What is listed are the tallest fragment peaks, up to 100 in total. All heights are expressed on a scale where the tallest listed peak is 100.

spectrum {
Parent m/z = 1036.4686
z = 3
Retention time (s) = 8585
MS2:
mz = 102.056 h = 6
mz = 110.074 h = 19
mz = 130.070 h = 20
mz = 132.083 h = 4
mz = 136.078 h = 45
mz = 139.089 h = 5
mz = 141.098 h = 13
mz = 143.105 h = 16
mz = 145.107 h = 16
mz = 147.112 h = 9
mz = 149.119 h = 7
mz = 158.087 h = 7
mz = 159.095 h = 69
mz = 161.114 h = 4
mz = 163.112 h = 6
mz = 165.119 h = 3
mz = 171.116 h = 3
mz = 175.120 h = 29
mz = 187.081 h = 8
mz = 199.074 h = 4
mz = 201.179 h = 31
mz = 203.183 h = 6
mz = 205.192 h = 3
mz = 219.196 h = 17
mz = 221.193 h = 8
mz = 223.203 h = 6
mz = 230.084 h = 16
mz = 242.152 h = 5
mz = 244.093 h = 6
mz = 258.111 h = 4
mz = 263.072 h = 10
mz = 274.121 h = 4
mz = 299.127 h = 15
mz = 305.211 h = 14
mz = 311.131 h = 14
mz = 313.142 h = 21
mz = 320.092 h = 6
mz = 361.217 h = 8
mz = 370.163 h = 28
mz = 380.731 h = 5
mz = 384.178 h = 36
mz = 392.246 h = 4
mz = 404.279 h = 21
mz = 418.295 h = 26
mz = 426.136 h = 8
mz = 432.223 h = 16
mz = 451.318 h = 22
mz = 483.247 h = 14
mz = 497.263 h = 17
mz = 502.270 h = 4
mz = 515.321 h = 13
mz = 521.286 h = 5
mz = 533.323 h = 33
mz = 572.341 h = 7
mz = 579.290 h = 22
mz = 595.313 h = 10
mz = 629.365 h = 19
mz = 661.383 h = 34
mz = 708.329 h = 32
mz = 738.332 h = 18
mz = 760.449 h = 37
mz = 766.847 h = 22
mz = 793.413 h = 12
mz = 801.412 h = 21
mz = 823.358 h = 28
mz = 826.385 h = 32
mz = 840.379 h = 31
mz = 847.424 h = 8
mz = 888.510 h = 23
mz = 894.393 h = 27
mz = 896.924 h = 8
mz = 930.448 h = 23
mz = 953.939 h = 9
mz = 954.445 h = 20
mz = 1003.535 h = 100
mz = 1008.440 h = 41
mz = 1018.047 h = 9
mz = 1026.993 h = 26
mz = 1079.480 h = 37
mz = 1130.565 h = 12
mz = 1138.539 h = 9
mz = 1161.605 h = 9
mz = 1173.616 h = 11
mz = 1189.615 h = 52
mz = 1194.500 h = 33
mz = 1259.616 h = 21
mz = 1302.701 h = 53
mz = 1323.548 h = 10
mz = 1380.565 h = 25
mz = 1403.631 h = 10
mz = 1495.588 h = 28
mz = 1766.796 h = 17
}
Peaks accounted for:
175.12 y(1)
432.22 y(3)
579.29 y(4)
708.33 y(5)
823.36 y(6)
894.39 y(7)
1008.44 y(8)
1079.48 y(9)
1194.50 y(10)
1323.55 y(11)
1380.57 y(12)
1495.59 y(13)
418.30 b(1)
533.32 b(2)
661.38 b(3)
760.45 b(4)
888.51 b(5)
1003.54 b(6)
1189.62 b(7)
1302.70 b(8)
244.09 int. DQ
263.07 int. M[Oxidation]D
320.09 int. M[Oxidation]DG
102.06 imm. E
136.08 imm. Y
305.21 tag ion
Shortlist:
- [iTRAQ8plex]-LDQVQDWLYM[Oxidation]DGEDANADEFQER	high
Modified residues: an iTRAQ 8-plex tag on the N-terminus and oxidation on M10
Formula: C126[13C]7H195N34[15N]O49S
Calculated mass: 3106.3769 Da
Mass error: +2.3 ppm
Bond coverage: 20 of 22
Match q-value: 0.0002

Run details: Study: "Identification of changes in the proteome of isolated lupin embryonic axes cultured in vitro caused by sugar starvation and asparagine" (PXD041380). The study covers Lupinus albus and Lupinus mutabilis. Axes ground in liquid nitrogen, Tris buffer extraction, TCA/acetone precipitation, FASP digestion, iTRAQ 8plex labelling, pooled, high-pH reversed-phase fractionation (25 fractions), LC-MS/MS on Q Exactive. Conditions of this sample: material: embryonic axes; time: 96 h in vitro culture; medium: Heller medium. The proteins had been digested by trypsin. The instrument used was Q Exactive.